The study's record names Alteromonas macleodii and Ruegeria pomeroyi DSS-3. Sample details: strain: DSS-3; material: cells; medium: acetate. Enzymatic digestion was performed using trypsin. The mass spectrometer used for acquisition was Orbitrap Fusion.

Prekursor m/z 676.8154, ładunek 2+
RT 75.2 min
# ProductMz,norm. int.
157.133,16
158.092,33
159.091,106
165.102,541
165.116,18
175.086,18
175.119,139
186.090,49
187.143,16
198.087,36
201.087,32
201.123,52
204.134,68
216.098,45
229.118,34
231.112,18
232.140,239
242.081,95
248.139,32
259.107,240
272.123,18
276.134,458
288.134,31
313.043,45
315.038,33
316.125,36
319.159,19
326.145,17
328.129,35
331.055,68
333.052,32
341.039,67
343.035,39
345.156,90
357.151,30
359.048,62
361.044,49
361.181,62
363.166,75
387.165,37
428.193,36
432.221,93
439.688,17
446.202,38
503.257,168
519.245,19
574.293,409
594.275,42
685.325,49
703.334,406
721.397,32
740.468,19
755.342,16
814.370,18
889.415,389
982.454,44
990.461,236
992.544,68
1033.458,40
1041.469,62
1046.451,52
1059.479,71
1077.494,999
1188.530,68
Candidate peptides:
1. FQSTWEAAAEGR | 99%
Theoretical neutral mass: 1351.6157 Da; Matched intensity: 71%; Backbone bonds with an ion: 10 of 11; Taxon: Ruegeria pomeroyi; Precursor neutral mass: 1351.616 Da
Annotated peaks: 158.092: y1-17 | 159.091: imm W | 175.119: y1 | 198.087: int. QS-18 | 201.087: int. EA | 216.098: int. QS | 232.140: y2 | 248.139: a2 | 259.107: b2-17 | 272.123: int. EAA | 276.134: b2 | 288.134: int. TW | 345.156: b3-18 | 361.181: y3 | 363.166: b3 | 387.165: int. WEA | 432.221: y4 | 446.202: b4-18 | 503.257: y5 | 574.293: y6 | 594.275: y11-18^2+ | 685.325: y7-18 | 703.334: y7 | 889.415: y8 | 990.461: y9 | 1059.479: y10-18 | 1077.494: y10 | 1188.530: y11-17